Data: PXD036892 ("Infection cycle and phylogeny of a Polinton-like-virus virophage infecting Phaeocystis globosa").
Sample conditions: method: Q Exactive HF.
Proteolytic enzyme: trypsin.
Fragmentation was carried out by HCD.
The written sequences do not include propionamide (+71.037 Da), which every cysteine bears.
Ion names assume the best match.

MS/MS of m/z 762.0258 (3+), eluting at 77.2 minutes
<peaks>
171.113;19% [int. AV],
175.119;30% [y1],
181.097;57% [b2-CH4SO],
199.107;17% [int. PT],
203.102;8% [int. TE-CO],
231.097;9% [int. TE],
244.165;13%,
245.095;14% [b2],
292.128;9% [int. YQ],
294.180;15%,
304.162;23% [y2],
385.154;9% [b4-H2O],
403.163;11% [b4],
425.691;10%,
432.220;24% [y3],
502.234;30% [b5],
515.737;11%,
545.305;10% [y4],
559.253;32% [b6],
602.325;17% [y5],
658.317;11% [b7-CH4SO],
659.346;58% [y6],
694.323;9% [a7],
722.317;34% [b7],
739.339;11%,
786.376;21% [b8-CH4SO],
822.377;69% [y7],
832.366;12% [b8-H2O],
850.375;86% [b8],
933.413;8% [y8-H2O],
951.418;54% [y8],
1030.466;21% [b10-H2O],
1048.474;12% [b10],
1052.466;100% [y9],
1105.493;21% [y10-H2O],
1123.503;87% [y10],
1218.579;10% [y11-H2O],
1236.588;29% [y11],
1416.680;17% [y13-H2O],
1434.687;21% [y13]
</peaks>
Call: M(+15.99)PSAVGYQPTLATEM(+31.99)GGLQER, probability 0.85
Mods: oxidation on M1 and dioxidation on M15
Theoretical neutral mass: 2283.0511 Da
Share of listed intensity explained: 94%
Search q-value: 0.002
Neutral mass: 2283.056 Da